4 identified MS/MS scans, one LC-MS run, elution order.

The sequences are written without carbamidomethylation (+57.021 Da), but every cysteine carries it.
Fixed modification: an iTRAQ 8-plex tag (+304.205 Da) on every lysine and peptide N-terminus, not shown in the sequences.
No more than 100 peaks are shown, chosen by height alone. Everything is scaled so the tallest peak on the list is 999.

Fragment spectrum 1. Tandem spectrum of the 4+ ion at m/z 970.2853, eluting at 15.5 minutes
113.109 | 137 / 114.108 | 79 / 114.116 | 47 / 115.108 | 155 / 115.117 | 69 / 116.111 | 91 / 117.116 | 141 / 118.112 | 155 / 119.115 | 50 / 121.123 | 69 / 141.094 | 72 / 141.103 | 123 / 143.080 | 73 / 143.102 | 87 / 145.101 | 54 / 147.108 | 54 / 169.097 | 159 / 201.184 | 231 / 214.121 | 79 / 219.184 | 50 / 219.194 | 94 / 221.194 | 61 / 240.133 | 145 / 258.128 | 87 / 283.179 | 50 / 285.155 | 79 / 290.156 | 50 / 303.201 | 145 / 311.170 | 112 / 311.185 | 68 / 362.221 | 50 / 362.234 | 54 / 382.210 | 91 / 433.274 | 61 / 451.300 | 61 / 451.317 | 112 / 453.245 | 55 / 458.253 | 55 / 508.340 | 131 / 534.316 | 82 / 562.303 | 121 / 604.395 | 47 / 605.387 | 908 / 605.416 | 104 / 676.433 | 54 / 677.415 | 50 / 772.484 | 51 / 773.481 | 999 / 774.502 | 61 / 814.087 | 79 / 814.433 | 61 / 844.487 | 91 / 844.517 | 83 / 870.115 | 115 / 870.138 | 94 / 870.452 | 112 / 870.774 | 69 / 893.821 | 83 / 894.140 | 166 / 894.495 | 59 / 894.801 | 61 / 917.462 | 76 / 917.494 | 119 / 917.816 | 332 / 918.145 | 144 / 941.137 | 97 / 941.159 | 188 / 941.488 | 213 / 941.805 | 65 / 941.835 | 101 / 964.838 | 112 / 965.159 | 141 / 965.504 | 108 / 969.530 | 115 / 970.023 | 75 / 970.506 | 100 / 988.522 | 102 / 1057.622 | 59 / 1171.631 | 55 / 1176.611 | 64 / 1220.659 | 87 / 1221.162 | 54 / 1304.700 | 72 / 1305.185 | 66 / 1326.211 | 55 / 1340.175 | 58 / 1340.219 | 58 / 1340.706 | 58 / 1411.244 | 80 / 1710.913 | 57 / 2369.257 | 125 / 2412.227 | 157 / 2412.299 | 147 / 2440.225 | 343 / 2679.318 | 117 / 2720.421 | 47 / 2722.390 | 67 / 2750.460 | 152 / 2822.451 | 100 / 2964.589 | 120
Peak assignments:
773.481,y5+
605.387,y3+
2440.225,b22+
941.488,b27+++ iso1
941.159,b27+++
169.097,internal PA
115.108,tag reporter
118.112,tag reporter
2750.460,b26+
240.133,internal AAP
303.201,y3++
117.116,tag reporter
113.109,tag reporter
508.340,y2+
2369.257,b21+
141.103,internal PA-CO
562.303,b3+
917.494,b26+++
870.115,b24+++
870.452,b24+++ iso1
451.317,y1+
311.170,internal AAPA
964.838,b28+++
988.522,b29+++
382.210,internal PAAAA
116.111,tag reporter
1220.659,b22++
844.517,y6+
534.316,a3+
1411.244,b27++
114.108,tag reporter
285.155,internal AAAA
814.087,b22+++
143.080,internal AA
1304.700,b24++
115.117,tag reporter
121.123,tag reporter
1176.611,b21-NH3++
433.274,b2+
1057.622,y9+
1340.219,b25++
1710.913,b14-NH3+
1171.631,b9+
453.245,internal PAAAAA
676.433,y4+
1221.162,b22++ iso1
362.234,b1+
119.115,tag reporter
114.116,tag reporter
Top candidate: GAEPASRPTESLARPLESGSAAPAAAAAAAAPAPGK - confident
Chemical formula: C153[13C]14H277N49[15N]2O54
Species: Arachis hypogaea
Stretches of unproven order: P4-T9, E10-A21, P23-A24

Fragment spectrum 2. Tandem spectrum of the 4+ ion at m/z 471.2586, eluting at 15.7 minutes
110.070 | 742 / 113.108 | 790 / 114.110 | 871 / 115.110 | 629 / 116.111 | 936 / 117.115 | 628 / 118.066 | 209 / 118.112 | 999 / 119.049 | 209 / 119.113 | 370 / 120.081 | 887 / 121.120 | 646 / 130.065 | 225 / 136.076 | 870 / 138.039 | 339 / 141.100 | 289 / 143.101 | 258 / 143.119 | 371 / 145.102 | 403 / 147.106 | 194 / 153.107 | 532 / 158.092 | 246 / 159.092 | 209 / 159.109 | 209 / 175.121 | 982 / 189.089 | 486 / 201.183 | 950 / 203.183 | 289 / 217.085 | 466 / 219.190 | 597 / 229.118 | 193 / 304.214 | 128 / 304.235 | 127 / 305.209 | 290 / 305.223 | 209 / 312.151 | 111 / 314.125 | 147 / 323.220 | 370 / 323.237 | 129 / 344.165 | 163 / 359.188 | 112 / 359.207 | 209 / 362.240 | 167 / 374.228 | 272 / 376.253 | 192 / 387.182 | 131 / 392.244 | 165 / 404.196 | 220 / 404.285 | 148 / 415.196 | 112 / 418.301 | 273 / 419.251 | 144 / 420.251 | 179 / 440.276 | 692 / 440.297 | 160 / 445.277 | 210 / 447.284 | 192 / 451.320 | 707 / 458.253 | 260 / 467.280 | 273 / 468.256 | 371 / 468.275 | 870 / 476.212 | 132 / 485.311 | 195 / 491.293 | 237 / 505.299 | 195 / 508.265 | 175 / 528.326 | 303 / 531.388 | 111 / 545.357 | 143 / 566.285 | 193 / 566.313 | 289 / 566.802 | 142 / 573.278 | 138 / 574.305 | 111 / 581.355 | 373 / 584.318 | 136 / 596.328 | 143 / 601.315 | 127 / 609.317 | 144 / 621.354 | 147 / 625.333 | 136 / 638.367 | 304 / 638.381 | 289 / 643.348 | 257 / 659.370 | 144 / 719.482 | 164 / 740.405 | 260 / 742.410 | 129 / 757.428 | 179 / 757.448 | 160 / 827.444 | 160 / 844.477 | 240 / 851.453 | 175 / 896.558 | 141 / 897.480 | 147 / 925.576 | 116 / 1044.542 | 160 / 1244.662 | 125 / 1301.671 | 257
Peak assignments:
118.112,tag reporter
175.121,y1+
116.111,tag reporter
114.110,tag reporter
136.076,Imm-Y
468.275,b1+
113.108,tag reporter
440.276,a1+
121.120,tag reporter
115.110,tag reporter
117.115,tag reporter
581.355,b2+
119.113,tag reporter
528.326,y4-NH3+
638.381,b3+
458.253,y8++
740.405,y6-NH3+
643.348,y5-NH3+
1301.671,y12+
158.092,y1-NH3+
844.477,y7+
566.285,y10++
757.428,y6+
1044.542,y9+
827.444,y7-NH3+
897.480,y8-H2O+
545.357,y4+
1244.662,y11+
Top candidate: YIGLSEASPDTIRR - confident
Chemical formula: C75[13C]7H136N23[15N]O26
Stretches of unproven order: P9-D10, T11-R13

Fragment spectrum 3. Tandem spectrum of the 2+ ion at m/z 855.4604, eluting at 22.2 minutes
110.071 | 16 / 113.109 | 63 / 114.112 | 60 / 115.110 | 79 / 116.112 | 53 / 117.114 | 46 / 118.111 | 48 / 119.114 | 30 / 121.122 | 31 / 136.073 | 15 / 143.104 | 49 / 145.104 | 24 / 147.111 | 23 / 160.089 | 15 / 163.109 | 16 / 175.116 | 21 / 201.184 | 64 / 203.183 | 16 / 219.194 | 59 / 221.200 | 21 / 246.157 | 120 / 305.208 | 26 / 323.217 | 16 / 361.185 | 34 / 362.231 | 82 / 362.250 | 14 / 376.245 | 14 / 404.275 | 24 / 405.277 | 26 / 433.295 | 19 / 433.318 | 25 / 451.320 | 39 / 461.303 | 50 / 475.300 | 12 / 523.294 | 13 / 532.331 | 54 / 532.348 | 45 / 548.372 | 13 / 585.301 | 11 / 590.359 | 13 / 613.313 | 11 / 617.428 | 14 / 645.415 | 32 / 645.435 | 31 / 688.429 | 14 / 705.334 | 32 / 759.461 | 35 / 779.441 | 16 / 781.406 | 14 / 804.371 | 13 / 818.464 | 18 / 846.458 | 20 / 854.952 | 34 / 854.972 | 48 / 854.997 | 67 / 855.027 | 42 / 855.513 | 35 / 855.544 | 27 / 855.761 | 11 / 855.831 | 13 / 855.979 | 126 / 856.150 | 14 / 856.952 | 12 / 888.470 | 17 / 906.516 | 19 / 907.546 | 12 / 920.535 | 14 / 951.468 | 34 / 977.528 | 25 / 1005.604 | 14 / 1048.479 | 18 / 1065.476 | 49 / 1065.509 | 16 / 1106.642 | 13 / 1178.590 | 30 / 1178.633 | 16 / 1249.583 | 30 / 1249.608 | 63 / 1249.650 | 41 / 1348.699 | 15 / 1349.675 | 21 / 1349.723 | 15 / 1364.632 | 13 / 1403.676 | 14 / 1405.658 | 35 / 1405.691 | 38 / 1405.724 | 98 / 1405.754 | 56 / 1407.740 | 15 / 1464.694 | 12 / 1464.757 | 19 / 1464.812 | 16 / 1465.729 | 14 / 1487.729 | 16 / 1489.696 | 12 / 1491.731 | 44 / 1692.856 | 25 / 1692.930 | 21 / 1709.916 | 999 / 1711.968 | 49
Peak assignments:
1709.916,parent+
246.157,y2+
362.231,b1+
115.110,tag reporter
113.109,tag reporter
1249.608,y11+
114.112,tag reporter
116.112,tag reporter
461.303,b2+
118.111,tag reporter
117.114,tag reporter
532.348,b3+
759.461,b5+
361.185,y3+
951.468,y8+
645.415,b4+
121.122,tag reporter
119.114,tag reporter
1178.590,y10+
175.116,y1+
846.458,parent-H2O++
1464.757,b11+
1048.479,y9-NH3+
1065.509,y9+
1348.699,y12+
1349.723,b10+
617.428,a4+
1005.604,b7+
804.371,y7+
1106.642,b8+
Top candidate: GVAINFVTQDDAR - confident
Chemical formula: C67[13C]7H120N21[15N]O24
Stretches of unproven order: Q9-D10

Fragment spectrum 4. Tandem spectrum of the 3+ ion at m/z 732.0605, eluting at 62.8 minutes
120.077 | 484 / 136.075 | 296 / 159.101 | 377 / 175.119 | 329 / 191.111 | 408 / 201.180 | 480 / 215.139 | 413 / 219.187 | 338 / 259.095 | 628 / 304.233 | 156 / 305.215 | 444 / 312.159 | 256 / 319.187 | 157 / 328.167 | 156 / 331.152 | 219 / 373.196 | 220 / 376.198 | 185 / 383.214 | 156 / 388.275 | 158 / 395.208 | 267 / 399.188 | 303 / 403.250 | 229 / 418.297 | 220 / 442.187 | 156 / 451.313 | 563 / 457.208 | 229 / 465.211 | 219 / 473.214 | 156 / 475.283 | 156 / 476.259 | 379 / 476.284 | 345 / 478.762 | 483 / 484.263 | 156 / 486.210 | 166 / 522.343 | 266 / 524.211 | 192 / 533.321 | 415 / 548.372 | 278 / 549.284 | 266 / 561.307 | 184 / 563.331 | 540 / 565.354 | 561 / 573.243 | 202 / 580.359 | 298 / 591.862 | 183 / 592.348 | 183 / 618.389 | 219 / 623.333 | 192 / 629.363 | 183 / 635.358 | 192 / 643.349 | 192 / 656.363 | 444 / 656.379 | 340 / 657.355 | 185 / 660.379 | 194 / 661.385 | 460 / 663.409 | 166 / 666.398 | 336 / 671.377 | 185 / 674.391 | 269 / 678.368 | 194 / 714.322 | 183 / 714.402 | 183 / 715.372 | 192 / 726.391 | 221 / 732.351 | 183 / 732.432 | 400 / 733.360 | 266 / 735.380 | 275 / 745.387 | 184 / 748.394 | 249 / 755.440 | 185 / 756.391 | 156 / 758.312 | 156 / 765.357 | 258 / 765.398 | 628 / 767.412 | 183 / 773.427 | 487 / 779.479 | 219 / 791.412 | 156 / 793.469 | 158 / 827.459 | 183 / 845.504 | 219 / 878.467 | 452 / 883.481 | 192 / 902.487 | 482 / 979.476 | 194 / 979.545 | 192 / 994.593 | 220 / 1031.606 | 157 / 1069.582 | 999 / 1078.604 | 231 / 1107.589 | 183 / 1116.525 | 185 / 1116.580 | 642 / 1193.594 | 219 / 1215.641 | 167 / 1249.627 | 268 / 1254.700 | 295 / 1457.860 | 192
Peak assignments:
1116.580,b8+
765.398,y7+
563.331,y5+
902.487,b6+
878.467,y8+
305.215,intact tag
656.363,b4-H2O+
476.284,b2+
175.119,y1+
674.391,b4+
1078.604,y10+
726.391,parent-NH3+++
1193.594,y11+
678.368,y6+
376.198,y3-NH3+
657.355,b4-NH3+
755.440,b5-H2O+
1215.641,b9+
Top candidate: GNPTVEVDVTLSDGIFAR - confident
Chemical formula: C89[13C]7H156N25[15N]O32
Stretches of unproven order: G1-N2, P3-T4, V5-E6, G14-A17

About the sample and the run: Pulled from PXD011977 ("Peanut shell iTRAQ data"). This one is from Arachis hypogaea. Experimental condition: run type: fraction series; material: shell; extract: high-pH reversed-phase peptide fraction; itraq channels: mixed treatment conditions. The proteins had been digested by trypsin. Instrument | TripleTOF 5600.